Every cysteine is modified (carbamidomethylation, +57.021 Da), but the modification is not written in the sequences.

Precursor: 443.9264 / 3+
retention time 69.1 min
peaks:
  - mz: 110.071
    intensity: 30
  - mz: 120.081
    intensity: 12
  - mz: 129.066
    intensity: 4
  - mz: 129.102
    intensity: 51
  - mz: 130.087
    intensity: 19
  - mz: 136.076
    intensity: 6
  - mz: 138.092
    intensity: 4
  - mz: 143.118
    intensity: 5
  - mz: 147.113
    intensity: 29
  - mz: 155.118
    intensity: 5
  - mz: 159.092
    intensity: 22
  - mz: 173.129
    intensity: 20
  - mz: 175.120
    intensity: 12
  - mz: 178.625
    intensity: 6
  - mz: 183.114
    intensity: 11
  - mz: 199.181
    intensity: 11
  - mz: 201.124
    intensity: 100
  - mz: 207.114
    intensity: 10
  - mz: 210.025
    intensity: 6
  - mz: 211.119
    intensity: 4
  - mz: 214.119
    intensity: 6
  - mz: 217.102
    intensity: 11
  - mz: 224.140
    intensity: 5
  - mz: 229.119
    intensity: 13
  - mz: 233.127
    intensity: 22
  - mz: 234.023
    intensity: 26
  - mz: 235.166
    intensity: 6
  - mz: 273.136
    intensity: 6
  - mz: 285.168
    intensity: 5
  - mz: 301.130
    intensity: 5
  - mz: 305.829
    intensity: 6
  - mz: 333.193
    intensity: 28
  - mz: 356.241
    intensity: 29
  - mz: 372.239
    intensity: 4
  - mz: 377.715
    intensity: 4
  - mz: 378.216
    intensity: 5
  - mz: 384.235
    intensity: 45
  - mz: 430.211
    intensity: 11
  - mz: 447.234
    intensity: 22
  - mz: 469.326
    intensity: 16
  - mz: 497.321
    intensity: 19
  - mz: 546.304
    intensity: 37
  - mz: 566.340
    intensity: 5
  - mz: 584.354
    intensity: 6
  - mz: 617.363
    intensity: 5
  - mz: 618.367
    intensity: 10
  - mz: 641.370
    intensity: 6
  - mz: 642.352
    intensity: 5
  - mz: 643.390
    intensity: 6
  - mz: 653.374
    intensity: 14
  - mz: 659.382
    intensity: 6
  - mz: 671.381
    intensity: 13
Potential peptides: {"ARGVISSIVNWK": 0.99}
Chemical formula: C60H100N18O16 | Calculated mass: 1328.7565 Da | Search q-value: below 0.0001 | Neutral mass: 1328.757 Da
Assignments: y1-H2O at 129.102, y1-NH3 at 130.087, y1 at 147.113, W immonium at 159.092, b2-NH3 at 211.119, b3 at 285.168, y2 at 333.193, a4 at 356.241, b4 at 384.235, y3-NH3 at 430.211, y3 at 447.234, a5 at 469.326, b5 at 497.321, y4 at 546.304, b6-H2O at 566.340, b6 at 584.354, y5-NH3 at 642.352, a7 at 643.390, b7-H2O at 653.374, y5 at 659.382, b7 at 671.381

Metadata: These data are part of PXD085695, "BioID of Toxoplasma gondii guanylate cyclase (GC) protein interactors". Sampled organism(s): Toxoplasma gondii RH. The study looks for proteins that interact with the Toxoplasma gondii guanylate cyclase (GC) complex using BioID proximity labeling. Tachyzoites expressing endogenously tagged GC-BirA-3HA and parental untagged tachyzoites were labeled with biotin, and biotinylated proteins were captured on streptavidin beads and identified by LC-MS/MS, with two biological replicates per line. Recorded for this sample: strain: RH; material: tachyzoites (purified from human foreskin fibroblasts); treatment: biotin 160 µM; time: 18 h; medium: D10 medium on human foreskin fibroblasts; extract: streptavidin pull-down of biotinylated proteins, on-bead trypsin digest. The proteins were cleaved with trypsin. Tandem mass spectra were obtained on Q Exactive.